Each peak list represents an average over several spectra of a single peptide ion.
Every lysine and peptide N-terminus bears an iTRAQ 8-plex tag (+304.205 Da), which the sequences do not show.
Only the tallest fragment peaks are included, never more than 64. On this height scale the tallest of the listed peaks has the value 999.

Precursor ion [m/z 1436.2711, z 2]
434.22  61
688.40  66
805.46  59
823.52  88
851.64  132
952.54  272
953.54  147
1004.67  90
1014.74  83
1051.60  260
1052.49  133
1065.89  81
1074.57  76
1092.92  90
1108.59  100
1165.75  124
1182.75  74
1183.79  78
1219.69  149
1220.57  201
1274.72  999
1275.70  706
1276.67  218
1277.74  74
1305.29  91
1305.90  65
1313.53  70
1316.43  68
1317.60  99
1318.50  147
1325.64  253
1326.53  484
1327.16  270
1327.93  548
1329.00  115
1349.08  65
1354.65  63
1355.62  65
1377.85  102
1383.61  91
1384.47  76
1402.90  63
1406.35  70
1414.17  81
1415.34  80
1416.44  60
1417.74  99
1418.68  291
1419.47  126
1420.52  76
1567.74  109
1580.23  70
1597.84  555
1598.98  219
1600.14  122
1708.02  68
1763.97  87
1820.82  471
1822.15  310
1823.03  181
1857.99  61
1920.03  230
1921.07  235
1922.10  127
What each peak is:
ion	m/z
y6	688.40
y7	851.64
y8	1014.74
y10	1274.72
y12	1763.97
y13	1820.82
y14	1920.03
y19²⁺	1219.69
b1	434.22
b5	823.52
b6	952.54
b7	1051.60
b8	1108.59
b9	1165.75
b10	1597.84
b12	1857.99
b14²⁺	1092.92
b5-H2O	805.46
b6 M+1	953.54
b7 M+1	1052.49
y10 M+1	1275.70
b10 M+1	1598.98
y14 M+1	1921.07
Interpretation: ESSSQEVGGKPYYYLSVLTR
P(correct): 99%
Modifications: only the fixed ones | Molecular formula: C115[13C]14H203N31[15N]2O40 | Calculated monoisotopic mass: 2870.5275 Da | Matched intensity: 49% | Cleavages seen: 10 of 19 | Organism: Arabidopsis thaliana

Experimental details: The sample comes from Arabidopsis thaliana. Which fragmentation method? CID. Low-resolution MS/MS; allow 0.5 m/z on fragment masses.